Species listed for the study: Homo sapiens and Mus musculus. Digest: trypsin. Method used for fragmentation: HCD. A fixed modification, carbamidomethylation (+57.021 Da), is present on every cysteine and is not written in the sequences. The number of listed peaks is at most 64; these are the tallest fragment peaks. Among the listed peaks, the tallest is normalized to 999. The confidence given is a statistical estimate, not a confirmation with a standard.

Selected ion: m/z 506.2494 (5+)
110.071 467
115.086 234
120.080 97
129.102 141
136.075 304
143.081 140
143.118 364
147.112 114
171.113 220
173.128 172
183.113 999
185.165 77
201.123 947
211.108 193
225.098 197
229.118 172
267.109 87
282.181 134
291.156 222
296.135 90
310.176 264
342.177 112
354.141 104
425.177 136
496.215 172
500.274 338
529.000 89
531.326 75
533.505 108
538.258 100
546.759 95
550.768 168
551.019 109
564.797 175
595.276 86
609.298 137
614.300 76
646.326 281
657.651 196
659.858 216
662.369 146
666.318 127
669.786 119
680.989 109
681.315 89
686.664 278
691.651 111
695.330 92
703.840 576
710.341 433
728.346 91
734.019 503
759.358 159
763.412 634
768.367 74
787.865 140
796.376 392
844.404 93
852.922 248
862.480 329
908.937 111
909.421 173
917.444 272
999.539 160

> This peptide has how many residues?
22 amino acid residues.

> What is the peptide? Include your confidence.
EVVAASHELGQDYEHVTMLRDK - high

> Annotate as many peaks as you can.
* 110.07 = imm(H)
* 115.09 = internal AA-CO
* 129.10 = y_1-H2O
* 136.08 = imm(Y)
* 143.08 = internal AA
* 143.12 = internal VA-CO
* 147.11 = y_1
* 171.11 = internal VA
* 201.12 = a_2
* 211.11 = b_2-H2O
* 225.10 = internal SH
* 229.12 = b_2
* 267.11 = internal HE
* 296.14 = internal ASH
* 310.18 = b_3-H2O
* 354.14 = internal SHE
* 425.18 = internal ASHE
* 500.27 = y_8++
* 531.33 = y_4
* 564.80 = y_9++
* 646.33 = y_10++
* 657.65 = y_16+++
* 662.37 = y_5
* 686.66 = y_17+++
* 695.33 = y_11-NH3++
* 703.84 = y_11++
* 710.34 = y_18+++
* 734.02 = y_19+++
* 759.36 = y_12-NH3++
* 763.41 = y_6
* 787.87 = y_13-NH3++
* 796.38 = y_13++
* 844.40 = y_14-NH3++
* 852.92 = y_14++
* 862.48 = y_7
* 908.94 = y_15-NH3++
* 917.44 = y_15++
* 999.54 = y_8

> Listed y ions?
y1, y4, y5, y6, y7, y8, y9, y10, y11, y13, y14, y15, y16, y17, y18 and y19.

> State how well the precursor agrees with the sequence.
The computed m/z is 506.2507; the error is therefore -2.6 ppm.